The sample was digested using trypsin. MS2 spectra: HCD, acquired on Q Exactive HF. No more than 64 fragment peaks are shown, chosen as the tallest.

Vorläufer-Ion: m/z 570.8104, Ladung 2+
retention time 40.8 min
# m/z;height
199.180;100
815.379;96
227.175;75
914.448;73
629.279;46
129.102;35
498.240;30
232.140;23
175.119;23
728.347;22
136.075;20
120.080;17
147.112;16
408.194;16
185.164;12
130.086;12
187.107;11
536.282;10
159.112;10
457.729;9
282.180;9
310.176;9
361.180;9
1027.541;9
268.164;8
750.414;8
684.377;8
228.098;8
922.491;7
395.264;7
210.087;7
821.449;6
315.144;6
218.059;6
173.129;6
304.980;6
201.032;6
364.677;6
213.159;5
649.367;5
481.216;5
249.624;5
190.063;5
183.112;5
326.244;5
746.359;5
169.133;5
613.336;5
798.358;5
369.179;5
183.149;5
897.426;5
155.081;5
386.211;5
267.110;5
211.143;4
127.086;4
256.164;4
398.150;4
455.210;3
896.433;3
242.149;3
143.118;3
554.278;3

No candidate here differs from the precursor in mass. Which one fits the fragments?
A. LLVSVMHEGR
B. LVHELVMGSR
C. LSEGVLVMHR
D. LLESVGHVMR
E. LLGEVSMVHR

A

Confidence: very high
Peak identities:
ion	m/z
internal VS-CO	159.112
y1	175.119
internal LV-CO	185.164
internal VS	187.107
a2	199.180
internal LV	213.159
b2	227.175
y2	232.140
internal HE	267.110
y5++	315.144
b3	326.244
y3	361.180
y6++	364.677
b4-H2O	395.264
internal MHE	398.150
y7++	408.194
y8++	457.729
y4-NH3	481.216
y4	498.240
y5	629.279
y6	728.347
y7-NH3	798.358
y7	815.379
y8-H2O	896.433
y8-NH3	897.426
y8	914.448
y9	1027.541